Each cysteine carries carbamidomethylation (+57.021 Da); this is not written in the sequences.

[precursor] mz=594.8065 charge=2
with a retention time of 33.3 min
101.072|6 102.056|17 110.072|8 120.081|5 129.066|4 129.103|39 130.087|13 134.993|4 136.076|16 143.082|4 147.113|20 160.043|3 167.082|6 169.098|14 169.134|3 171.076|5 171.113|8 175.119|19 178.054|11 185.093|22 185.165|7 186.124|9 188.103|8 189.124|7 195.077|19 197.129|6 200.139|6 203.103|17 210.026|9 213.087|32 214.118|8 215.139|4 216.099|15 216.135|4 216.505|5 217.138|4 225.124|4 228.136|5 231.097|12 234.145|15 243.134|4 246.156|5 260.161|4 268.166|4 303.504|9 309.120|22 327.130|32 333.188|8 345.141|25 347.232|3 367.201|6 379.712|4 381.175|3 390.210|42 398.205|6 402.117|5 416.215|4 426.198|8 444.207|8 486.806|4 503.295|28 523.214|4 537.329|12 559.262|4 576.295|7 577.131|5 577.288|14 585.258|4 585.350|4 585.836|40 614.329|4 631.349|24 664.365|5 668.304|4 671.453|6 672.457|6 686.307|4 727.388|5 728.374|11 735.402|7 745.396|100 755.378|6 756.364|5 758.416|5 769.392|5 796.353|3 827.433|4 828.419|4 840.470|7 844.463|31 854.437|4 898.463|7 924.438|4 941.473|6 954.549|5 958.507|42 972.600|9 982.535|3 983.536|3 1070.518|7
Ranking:
- [+42.0106]-STNVNQLGSAR - 0.75
Observed mass: 1187.598 Da
Peaks accounted for:
m/z 101.072: immonium Q
m/z 102.056: a1
m/z 171.113: internal LG
m/z 175.119: y1
m/z 186.124: internal NV-CO
m/z 188.103: internal TN-CO
m/z 203.103: a2
m/z 213.087: b2-H2O
m/z 214.118: internal NV
m/z 216.099: internal TN
m/z 231.097: b2
m/z 246.156: y2
m/z 327.130: b3-H2O
m/z 333.188: y3
m/z 345.141: b3
m/z 390.210: y4
m/z 416.215: a4
m/z 426.198: b4-H2O
m/z 444.207: b4
m/z 503.295: y5
m/z 614.329: y6-NH3
m/z 631.349: y6
m/z 668.304: b6-H2O
m/z 686.307: b6
m/z 727.388: y7-H2O
m/z 728.374: y7-NH3
m/z 745.396: y7
m/z 827.433: y8-NH3
m/z 844.463: y8
m/z 941.473: y9-NH3
m/z 958.507: y9

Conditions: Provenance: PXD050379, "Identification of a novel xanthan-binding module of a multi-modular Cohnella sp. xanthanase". organism=Cohnella sp. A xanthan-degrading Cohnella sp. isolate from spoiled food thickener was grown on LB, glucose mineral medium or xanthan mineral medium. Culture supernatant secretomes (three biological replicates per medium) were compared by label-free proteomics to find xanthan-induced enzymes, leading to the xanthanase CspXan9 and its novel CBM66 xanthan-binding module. Experimental condition: strain: 56 VKM B-36720; genome: JAZDQE000000000; material: culture supernatant (secretome); extract: in-gel tryptic digest. Digested with trypsin. Acquisition: HCD on Q Exactive HF.